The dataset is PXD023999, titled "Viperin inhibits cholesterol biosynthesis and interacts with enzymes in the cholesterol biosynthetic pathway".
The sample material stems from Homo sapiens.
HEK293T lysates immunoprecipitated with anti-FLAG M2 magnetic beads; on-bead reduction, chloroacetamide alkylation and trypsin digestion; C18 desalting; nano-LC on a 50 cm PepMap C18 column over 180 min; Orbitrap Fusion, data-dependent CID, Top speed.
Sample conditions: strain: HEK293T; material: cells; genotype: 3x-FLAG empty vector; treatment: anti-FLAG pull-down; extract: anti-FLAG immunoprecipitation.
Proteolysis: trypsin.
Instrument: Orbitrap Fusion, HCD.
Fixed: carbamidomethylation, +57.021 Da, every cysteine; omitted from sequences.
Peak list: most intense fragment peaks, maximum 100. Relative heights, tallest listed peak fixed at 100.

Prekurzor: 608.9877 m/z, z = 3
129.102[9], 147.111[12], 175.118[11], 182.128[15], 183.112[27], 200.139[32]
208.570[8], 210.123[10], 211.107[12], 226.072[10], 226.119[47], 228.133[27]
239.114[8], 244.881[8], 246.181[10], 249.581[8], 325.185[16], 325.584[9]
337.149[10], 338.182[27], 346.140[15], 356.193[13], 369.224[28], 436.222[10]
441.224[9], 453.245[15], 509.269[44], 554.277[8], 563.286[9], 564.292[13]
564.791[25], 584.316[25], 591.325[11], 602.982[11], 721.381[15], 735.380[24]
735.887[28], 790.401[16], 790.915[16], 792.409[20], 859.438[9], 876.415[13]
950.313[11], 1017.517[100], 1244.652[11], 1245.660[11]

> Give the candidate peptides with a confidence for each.
1) QVQPQVQPQAHSQPPR (very high, 99%)

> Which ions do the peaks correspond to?
* 1017.517 = y9
* 226.119 = internal-QP
* 509.269 = y9++
* 200.139 = a2
* 369.224 = y3
* 735.887 = y13++ isotope
* 228.133 = b2
* 338.182 = b3-H2O
* 564.791 = y10-NH3++
* 584.316 = y5
* 735.380 = y13++
* 792.409 = y7
* 325.185 = internal-VQP
* 790.401 = y14-H2O++
* 790.915 = y14-NH3++
* 453.245 = b4
* 721.381 = y6
* 564.292 = y10-H2O++
* 356.193 = b3
* 211.107 = b2-NH3
* 175.118 = y1
* 1245.660 = y11 isotope
* 602.982 = precursor-H2O+++
* 1244.652 = y11
* 210.123 = b2-H2O
* 436.222 = b4-NH3
* 563.286 = b5-H2O